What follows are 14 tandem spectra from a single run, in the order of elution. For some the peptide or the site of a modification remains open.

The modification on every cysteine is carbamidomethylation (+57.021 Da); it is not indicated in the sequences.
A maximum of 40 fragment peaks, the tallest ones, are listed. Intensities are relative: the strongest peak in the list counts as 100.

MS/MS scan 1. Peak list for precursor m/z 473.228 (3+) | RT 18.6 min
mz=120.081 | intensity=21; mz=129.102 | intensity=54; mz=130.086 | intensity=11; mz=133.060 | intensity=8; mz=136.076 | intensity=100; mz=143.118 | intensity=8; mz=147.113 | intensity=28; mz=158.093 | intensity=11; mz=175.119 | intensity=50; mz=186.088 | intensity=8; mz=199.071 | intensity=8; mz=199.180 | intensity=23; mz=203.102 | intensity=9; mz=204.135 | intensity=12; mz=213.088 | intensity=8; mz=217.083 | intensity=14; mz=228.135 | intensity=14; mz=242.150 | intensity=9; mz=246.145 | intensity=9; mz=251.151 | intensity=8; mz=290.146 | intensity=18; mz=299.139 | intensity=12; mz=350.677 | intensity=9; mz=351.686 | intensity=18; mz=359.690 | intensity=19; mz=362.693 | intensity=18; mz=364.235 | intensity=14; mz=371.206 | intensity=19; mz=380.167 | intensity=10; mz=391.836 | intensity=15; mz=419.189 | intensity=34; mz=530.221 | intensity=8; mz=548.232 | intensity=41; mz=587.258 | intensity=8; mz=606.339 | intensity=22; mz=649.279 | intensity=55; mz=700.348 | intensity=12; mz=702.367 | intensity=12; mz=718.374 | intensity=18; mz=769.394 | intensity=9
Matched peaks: nothing assigned
Possible identities: not identified

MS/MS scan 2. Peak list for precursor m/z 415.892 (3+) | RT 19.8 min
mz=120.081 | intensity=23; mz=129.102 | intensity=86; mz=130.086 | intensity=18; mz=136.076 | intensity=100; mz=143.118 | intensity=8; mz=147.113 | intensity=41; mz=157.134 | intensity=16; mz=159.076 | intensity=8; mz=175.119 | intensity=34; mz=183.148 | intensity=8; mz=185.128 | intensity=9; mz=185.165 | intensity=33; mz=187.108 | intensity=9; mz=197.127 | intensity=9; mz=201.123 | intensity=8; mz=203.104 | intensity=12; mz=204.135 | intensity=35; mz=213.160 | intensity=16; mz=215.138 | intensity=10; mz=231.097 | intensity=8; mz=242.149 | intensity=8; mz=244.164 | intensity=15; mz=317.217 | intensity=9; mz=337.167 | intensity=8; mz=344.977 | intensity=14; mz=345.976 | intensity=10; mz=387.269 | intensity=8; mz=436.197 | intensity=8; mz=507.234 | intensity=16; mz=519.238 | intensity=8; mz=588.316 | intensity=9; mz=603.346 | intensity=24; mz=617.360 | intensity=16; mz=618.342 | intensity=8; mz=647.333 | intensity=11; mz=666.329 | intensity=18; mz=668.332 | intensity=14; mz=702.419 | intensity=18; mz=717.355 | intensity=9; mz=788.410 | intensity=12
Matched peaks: 147.113 (y1 +K), 204.135 (y2 +G), 717.355 (y7), 242.149 (b2 +IQ), 129.102 (y1-18), 130.086 (y1-17), 187.108 (y2-17)
Possible identities:
  IQERPMAVDGK as its M+2 isotope: 80%
  another sequence or form: 20%

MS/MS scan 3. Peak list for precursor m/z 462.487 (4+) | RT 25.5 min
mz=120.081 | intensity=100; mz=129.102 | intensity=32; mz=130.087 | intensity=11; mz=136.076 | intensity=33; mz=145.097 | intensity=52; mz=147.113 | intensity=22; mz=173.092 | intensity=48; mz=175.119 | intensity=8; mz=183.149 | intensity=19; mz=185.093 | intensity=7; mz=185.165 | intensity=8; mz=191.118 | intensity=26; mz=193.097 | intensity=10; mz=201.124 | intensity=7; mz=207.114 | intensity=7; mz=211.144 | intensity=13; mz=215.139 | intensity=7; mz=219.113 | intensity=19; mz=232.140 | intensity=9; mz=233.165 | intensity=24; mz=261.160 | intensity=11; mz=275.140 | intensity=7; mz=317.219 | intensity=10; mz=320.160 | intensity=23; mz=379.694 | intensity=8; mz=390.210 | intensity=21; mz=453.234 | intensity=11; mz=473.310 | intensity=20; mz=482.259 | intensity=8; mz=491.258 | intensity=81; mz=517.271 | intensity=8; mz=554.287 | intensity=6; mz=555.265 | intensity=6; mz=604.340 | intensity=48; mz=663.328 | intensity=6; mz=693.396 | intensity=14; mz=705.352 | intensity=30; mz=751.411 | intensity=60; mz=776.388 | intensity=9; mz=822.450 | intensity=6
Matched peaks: 147.113 (y1 +K), 554.287 (y10^2), 211.144 (b2 +PL), 482.259 (b5 +VGD), 129.102 (y1-18), 130.087 (y1-17), 201.124 (y2-17), 517.271 (y9-17^2), 183.149 (a2)
Possible identities:
  PLVGDNGSGMHVHQSLAK: 60%
  another sequence or form: 40%

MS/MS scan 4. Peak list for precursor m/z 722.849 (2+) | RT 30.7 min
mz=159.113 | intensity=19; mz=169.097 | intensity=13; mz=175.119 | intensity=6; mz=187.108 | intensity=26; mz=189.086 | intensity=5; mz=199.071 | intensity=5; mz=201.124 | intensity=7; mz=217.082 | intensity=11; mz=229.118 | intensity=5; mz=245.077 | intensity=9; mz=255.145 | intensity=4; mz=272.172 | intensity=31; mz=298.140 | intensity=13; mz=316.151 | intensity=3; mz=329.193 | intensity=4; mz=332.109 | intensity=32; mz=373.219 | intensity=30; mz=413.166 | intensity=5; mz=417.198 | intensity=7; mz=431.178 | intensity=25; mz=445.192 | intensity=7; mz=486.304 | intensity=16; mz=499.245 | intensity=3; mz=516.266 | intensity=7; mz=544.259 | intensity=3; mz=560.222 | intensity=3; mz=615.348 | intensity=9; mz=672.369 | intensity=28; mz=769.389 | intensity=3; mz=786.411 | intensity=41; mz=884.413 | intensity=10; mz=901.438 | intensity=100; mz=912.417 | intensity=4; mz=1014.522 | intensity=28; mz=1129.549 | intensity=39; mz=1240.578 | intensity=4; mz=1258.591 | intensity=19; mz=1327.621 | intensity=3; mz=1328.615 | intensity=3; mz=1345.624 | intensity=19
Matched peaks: 175.119 (y1 +R), 901.438 (y7), 1014.522 (y8 +I), 1129.549 (y9 +D), 217.082 (b2 +DT), 316.151 (b3 +V), 431.178 (b4 +D), 544.259 (b5 +I), 884.413 (y7-17), 199.071 (b2-18), 298.140 (b3-18), 413.166 (b4-18), 189.086 (a2), 516.266 (a5), 201.124 (int(TV)), 229.118 (int(DI))
Possible identities:
  DTVDIVMHMLDR: 70%
  DLSDIAPTYM(ox)FR: 10%
  DTVDVIMHMLDR: 5%
  another sequence or form: 15%

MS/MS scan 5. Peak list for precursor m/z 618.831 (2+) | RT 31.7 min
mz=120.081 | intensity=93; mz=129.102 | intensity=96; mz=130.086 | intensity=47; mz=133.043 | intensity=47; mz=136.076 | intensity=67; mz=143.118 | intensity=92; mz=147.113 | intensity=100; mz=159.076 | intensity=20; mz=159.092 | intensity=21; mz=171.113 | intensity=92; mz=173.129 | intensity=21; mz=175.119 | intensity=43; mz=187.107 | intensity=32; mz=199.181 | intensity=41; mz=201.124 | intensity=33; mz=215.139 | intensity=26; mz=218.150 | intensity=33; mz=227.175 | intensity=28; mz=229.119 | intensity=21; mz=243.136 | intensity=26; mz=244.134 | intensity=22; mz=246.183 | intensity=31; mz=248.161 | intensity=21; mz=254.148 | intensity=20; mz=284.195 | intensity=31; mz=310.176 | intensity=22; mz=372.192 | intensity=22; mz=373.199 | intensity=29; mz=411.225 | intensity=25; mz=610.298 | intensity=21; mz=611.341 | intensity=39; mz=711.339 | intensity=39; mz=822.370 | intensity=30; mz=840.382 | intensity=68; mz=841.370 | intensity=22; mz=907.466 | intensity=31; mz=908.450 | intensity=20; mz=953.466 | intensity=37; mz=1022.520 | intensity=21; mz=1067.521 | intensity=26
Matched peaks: nothing assigned
Possible identities: unassigned

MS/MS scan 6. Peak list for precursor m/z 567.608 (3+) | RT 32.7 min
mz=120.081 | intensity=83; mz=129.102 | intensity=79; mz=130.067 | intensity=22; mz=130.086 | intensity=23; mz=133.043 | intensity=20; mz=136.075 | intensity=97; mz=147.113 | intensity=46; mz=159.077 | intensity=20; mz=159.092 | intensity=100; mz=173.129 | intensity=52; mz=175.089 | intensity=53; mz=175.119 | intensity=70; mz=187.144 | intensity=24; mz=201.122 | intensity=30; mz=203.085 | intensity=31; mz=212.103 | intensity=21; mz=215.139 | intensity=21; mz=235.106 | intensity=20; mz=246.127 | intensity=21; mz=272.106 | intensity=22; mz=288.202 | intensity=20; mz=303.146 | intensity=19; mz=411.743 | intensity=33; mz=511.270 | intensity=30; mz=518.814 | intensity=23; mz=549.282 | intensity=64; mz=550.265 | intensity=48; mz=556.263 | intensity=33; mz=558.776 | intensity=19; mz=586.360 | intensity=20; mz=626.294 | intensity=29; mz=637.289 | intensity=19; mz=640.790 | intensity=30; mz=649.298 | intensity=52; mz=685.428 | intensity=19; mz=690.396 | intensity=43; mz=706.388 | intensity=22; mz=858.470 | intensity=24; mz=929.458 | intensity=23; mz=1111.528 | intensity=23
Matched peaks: 175.119 (y1 +R), 511.270 (y4 +HQA), 626.294 (y5 +D), 1111.528 (y10), 556.263 (y10^2), 649.298 (y11^2 +W), 203.085 (b2 +MA), 640.790 (y11-17^2), 272.106 (b3-18), 175.089 (a2), 159.092 (imm. W)
Possible identities:
  MASLWGTNNVDHQAR as its M+1 isotope: 90%

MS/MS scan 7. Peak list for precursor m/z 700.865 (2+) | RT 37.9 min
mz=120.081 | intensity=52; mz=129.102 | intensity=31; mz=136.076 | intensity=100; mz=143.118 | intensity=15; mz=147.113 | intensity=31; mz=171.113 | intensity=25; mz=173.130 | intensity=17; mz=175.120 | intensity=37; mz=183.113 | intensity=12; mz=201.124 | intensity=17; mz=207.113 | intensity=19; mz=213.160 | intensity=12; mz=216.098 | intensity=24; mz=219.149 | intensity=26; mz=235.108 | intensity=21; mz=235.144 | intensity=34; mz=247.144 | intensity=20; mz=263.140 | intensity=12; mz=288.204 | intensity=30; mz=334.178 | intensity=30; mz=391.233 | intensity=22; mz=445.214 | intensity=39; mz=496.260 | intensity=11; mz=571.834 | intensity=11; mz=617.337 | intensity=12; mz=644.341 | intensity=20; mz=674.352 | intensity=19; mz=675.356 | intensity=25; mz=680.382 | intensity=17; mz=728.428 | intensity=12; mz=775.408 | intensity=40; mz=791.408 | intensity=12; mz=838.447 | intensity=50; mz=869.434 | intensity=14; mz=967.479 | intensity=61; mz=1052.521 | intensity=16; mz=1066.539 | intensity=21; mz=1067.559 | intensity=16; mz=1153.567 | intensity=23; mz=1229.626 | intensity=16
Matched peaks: 175.120 (y1 +R), 496.260 (y4 +ASY), 680.382 (y6 +AI), 838.447 (y8 +GT), 967.479 (y9 +E), 1066.539 (y10 +V), 1229.626 (y11 +Y), 171.113 (b2 +VA), 334.178 (b3 +Y), 791.408 (b8), 143.118 (a2), 136.076 (imm. Y)
Possible identities:
  VAYVEGTAIASYR as its M+1 isotope: 99%

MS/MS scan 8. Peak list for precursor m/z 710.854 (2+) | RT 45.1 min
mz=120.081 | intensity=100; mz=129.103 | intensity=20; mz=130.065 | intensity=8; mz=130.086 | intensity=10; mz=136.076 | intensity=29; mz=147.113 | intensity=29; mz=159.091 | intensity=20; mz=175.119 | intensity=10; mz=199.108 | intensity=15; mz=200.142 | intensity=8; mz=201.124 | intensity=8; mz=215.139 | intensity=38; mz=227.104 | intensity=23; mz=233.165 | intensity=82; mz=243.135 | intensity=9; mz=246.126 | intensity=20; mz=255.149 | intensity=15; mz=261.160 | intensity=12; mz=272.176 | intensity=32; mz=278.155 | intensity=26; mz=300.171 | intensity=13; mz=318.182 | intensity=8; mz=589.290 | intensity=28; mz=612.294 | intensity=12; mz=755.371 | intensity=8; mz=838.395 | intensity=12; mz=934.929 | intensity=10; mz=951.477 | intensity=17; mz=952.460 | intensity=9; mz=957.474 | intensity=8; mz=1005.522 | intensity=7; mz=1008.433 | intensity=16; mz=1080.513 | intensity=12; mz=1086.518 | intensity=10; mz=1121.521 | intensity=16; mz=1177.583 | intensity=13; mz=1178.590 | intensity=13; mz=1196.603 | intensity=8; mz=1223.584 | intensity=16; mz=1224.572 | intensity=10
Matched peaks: 147.113 (y1 +K), 838.395 (y7), 951.477 (y8 +L), 1080.513 (y9 +E), 1177.583 (y10 +P), 589.290 (y10^2), 243.135 (b2 +EL), 129.103 (y1-18), 130.086 (y1-17), 215.139 (a2), 120.081 (imm. F), 1178.590 (y10 13C)
Possible identities:
  ELPELNDEFVSK as its M+1 isotope: 90%

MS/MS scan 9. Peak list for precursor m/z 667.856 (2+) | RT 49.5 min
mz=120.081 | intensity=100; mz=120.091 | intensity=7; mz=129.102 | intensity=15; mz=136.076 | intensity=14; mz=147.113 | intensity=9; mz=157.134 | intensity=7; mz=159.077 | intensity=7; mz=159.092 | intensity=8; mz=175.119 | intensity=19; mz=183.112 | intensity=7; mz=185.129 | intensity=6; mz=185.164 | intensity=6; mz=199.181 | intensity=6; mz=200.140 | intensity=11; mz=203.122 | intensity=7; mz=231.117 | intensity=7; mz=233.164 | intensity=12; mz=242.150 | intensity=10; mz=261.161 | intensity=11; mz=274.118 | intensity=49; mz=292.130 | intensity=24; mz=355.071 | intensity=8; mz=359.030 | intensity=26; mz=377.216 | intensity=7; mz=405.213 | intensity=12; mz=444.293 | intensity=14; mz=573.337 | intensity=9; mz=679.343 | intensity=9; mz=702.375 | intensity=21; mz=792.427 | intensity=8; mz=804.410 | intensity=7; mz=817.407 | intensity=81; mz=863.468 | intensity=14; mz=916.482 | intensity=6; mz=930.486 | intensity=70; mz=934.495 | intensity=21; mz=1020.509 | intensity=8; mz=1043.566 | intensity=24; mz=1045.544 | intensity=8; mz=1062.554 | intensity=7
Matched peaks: nothing assigned
Possible identities: unidentified

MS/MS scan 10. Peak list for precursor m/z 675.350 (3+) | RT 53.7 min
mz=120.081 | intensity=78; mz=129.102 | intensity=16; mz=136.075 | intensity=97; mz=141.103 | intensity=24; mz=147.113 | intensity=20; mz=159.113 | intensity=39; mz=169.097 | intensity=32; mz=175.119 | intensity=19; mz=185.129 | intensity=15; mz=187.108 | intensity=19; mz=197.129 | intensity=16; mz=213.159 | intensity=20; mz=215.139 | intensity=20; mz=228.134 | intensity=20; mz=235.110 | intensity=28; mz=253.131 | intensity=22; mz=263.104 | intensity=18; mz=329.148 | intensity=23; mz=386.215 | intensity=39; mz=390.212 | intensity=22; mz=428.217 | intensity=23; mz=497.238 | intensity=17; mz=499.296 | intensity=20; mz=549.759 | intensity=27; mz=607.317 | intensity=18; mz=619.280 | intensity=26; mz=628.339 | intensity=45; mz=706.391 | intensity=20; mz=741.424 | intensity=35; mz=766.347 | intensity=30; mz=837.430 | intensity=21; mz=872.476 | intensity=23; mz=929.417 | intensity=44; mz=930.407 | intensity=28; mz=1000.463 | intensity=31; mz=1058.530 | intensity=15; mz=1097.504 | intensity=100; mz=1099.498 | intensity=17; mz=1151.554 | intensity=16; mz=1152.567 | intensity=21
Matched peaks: 175.119 (y1 +R), 386.215 (y4 +PGG), 499.296 (y5 +L), 628.339 (y6 +E), 741.424 (y7 +I), 872.476 (y8 +M), 1058.530 (y10 +GE), 607.317 (b6), 706.391 (b7 +V), 837.430 (b8 +M), 1151.554 (b11 +QGE), 428.217 (y8-17^2), 1152.567 (b11 13C)
Possible identities:
  IHGLADVMQGEMIELPGGR as its M+1 isotope: 99%

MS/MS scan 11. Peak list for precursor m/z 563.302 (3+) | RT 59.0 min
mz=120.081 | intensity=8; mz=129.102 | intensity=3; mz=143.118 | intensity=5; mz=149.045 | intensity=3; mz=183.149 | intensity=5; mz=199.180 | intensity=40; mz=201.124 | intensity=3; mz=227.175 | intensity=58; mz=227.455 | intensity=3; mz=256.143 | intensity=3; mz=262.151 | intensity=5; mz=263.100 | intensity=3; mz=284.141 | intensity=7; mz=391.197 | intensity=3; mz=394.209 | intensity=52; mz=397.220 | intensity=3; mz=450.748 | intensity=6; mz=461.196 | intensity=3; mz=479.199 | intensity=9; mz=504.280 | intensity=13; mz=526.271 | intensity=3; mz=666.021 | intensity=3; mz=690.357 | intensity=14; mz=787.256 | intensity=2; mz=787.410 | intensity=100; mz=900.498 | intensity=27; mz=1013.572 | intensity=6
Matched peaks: nothing assigned
Possible identities: no confident match

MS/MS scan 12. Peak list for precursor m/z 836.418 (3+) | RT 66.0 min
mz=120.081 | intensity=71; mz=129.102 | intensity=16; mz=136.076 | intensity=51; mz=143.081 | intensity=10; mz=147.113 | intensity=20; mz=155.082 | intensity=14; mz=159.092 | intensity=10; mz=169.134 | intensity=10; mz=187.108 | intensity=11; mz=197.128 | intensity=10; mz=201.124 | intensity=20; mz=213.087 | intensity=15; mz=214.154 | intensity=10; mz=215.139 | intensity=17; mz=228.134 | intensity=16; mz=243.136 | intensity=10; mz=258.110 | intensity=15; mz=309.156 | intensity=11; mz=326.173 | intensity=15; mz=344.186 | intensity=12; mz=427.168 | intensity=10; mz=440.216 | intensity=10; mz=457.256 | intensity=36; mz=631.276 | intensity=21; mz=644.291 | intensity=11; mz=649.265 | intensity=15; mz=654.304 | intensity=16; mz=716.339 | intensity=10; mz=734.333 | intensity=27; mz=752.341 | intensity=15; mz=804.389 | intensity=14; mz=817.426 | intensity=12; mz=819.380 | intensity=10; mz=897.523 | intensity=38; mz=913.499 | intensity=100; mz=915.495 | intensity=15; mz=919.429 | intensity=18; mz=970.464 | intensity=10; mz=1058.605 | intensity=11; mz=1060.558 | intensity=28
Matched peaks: nothing assigned
Possible identities: not identified

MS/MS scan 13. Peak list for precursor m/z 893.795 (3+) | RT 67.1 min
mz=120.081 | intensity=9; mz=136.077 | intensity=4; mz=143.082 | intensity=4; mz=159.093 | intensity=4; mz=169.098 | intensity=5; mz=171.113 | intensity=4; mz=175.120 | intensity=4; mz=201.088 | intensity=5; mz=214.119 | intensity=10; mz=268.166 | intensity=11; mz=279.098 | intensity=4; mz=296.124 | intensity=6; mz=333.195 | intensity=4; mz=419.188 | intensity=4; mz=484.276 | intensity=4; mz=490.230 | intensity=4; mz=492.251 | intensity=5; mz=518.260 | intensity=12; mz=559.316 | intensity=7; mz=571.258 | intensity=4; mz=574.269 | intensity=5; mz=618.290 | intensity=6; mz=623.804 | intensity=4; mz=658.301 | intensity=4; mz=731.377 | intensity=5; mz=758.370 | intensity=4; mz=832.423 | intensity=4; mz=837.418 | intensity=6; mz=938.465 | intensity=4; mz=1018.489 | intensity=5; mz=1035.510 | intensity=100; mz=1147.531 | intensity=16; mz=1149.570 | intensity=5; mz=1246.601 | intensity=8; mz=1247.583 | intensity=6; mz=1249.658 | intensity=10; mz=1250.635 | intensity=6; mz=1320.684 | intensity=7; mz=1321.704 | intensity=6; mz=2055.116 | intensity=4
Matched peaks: nothing assigned
Possible identities: unknown

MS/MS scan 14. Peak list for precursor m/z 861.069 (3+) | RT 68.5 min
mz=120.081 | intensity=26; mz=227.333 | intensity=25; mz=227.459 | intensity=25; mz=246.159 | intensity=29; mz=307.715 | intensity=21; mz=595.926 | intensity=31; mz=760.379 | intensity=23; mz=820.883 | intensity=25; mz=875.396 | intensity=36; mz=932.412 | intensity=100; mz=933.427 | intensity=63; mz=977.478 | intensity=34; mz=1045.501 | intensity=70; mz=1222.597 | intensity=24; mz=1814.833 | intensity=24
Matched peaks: 246.159 (y2 +AR), 760.379 (y6), 875.396 (y7 +D), 932.412 (y8 +G), 1045.501 (y9 +L)
Possible identities:
  TAEDAAAYLAMADEILGDNWVDAR: 60%
  another sequence or form: 40%

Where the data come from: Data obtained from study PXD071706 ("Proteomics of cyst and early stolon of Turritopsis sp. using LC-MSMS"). Conditions of this sample: organism: Turritopsis sp; material: early stolon; treatment: mechanical injury. The digestion used trypsin. Fragmentation: HCD; instrument: LTQ Orbitrap.